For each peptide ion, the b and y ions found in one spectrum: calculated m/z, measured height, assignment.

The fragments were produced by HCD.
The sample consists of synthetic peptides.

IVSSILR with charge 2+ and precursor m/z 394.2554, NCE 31
(575.351; 100) <y5+>
(674.420; 22) <y6+>
(175.119; 13) <y1+>
(213.160; 9) <b2+>
(488.319; 7) <y4+>
(288.203; 2) <y2+>
(401.287; 2) <y3+>

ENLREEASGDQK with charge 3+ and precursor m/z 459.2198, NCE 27
(534.252; 100) <y5+>
(447.220; 55) <y4+>
(605.289; 48) <y6+>
(566.783; 38) <y10++>
(275.171; 34) <y2+>
(510.241; 34) <y9++>
(623.805; 20) <y11++>
(267.630; 18) <y5++>
(244.093; 8) <b2+>
(390.198; 8) <y3+>
(147.113; 6) <y1+>
(303.148; 5) <y6++>
(771.363; 5) <b6+>
(734.332; 4) <y7+>
(842.400; 4) <b7+>
(863.374; 3) <y8+>
(224.114; 2) <y4++>
(386.185; 2) <b6++>
(642.321; 2) <b5+>

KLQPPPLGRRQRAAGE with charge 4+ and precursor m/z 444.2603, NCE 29
(468.932; 100) <y13+++>
(702.895; 40) <y13++>
(549.313; 28) <y15+++>
(654.368; 17) <y12++>
(436.581; 14) <y12+++>
(511.618; 14) <y14+++>
(605.842; 11) <y11++>
(370.245; 7) <b3+>
(242.186; 4) <b2+>
(467.298; 3) <b4+>
(148.060; 2) <y1+>
(557.315; 2) <y10++>
(404.230; 1) <y11+++>

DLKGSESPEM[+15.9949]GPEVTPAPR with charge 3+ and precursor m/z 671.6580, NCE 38
(440.262; 100) <y4+>
(541.309; 68) <y5+>
(640.378; 54) <y6+>
(923.495; 52) <y9+>
(866.473; 40) <y8+>
(717.341; 24) <b7+>
(769.420; 24) <y7+>
(272.172; 22) <y2+>
(175.119; 13) <y1+>
(220.634; 12) <y4++>
(943.437; 12) <b9+>
(433.740; 11) <y8++>
(630.309; 10) <b6+>
(343.209; 9) <y3+>
(414.235; 7) <b4+>
(229.118; 6) <b2+>
(501.267; 6) <b5+>
(1070.530; 4) <y10+>
(357.213; 3) <b3+>
(407.701; 3) <b8++>
(472.222; 3) <b9++>
(271.158; 2) <y5++>
(359.174; 2) <b7++>
(648.816; 2) <y12++>
(1147.494; 2) <b11+>
(692.332; 1) <y13++>
(814.394; 1) <b8+>

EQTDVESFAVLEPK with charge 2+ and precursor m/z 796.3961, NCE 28
(1019.541; 100) <y9+>
(244.166; 88) <y2+>
(890.498; 61) <y8+>
(1334.684; 56) <y12+>
(258.108; 44) <b2+>
(486.292; 33) <y4+>
(1118.609; 29) <y10+>
(1233.636; 29) <y11+>
(656.398; 26) <y6+>
(373.208; 24) <y3+>
(803.466; 22) <y7+>
(585.361; 19) <y5+>
(474.183; 9) <b4+>
(359.156; 8) <b3+>
(573.251; 8) <b5+>
(147.113; 6) <y1+>
(702.294; 3) <b6+>
(789.326; 2) <b7+>
(1007.432; 2) <b9+>
(1106.500; 2) <b10+>
(667.846; 1) <y12++>
(731.875; 1) <y13++>
(936.395; 1) <b8+>
(1445.679; 1) <b13+>

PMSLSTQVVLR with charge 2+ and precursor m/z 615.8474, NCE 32
(1002.594; 100) <y9+>
(802.478; 58) <y7+>
(1133.635; 29) <y10+>
(229.101; 28) <b2+>
(915.562; 24) <y8+>
(316.133; 23) <b3+>
(175.119; 17) <y1+>
(715.446; 17) <y6+>
(614.398; 7) <y5+>
(288.203; 6) <y2+>
(387.271; 6) <y3+>
(486.340; 6) <y4+>
(429.217; 4) <b4+>
(844.423; 2) <b8+>